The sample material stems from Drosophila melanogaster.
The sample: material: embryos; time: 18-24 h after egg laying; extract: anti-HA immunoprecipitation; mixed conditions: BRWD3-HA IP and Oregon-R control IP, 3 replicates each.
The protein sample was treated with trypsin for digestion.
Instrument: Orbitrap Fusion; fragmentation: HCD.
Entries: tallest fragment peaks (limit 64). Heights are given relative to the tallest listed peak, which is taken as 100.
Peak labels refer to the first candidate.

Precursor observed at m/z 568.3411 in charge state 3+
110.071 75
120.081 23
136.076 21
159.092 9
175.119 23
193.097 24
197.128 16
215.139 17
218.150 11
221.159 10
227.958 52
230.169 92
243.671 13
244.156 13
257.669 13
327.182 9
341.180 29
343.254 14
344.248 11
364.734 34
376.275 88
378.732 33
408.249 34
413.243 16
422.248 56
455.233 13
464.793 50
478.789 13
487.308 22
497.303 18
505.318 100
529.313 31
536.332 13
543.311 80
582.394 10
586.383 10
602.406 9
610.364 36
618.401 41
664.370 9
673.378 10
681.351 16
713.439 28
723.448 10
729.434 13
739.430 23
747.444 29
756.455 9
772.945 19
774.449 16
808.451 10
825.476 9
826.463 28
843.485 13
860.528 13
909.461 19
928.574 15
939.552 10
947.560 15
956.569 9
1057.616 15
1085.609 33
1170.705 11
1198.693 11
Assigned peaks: tag ion at 230.169; y2-H2O(2+) at 244.156; b2(2+) at 257.669; y1 at 376.275; b4(2+) at 378.732; b5-H2O(2+) at 413.243; b5(2+) at 422.248; b6(2+) at 478.789; y2-H2O at 487.308; b2-NH3 at 497.303; y2 at 505.318; b7(2+) at 543.311; y3 at 618.401; b9(2+) at 664.370; y4-H2O at 729.434; b4-NH3 at 739.430; y4 at 747.444; b4 at 756.455; b5-H2O at 825.476; b5-NH3 at 826.463; b5 at 843.485; y5 at 860.528; a6 at 928.574; b6-NH3 at 939.552; y6 at 947.560; b6 at 956.569; a7 at 1057.616; b7 at 1085.609; a8 at 1170.705; b8 at 1198.693
Candidate: [+229.1629]-RQLESLELEK[+229.1629] - 99%
Mods: a TMT 6/10/11-plex tag on the N-terminus and a TMT 6/10/11-plex tag on K10
Formula: C69[13C]8H133N17[15N]2O23
Precursor mass error: -0.9 ppm
Explained intensity: 54%
Bonds covered: 7 of 9
Protein's organism: Drosophila melanogaster
Precursor neutral mass: 1702.001 Da
Stretches of unproven order: R1-Q2, L3-E4